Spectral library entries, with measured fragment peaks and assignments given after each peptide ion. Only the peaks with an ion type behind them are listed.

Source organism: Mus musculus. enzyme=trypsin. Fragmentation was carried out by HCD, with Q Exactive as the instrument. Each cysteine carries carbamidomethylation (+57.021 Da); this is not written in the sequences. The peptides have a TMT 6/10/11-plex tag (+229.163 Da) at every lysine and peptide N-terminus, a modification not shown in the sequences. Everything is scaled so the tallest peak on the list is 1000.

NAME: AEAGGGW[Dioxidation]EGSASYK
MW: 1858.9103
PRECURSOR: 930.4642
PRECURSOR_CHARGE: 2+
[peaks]
136.076, 23 "imm Y"; 230.170, 1000 "whole tag"; 273.213, 185 "a1"; 301.208, 316 "b1"; 376.276, 346 "y1"; 402.255, 206 "a2"; 430.250, 577 "b2"; 473.293, 53 "a3"; 501.288, 190 "b3"; 539.340, 172 "y2";
558.309, 91 "b4"; 615.330, 74 "b5"; 626.372, 223 "y3"; 672.353, 47 "b6"; 697.406, 95 "y4"; 784.436, 15 "y5"; 823.452, 13 "y6-H2O"; 841.461, 175 "y6"; 862.424, 22 "a7"; 890.420, 44 "b7";
921.457, 60 "precursor-H2O(2+)"; 970.505, 52 "y7"; 991.464, 43 "a8"; 1019.462, 51 "b8"; 1076.477, 21 "b9"; 1135.515, 21 "a10"; 1163.518, 50 "b10"; 1171.542, 61 "y8-NH3"; 1245.591, 19 "y9"; 1302.616, 17 "y10";
1321.586, 14 "b12"; 1359.629, 56 "y11"; 1430.663, 23 "y12"
END
Probability: 90%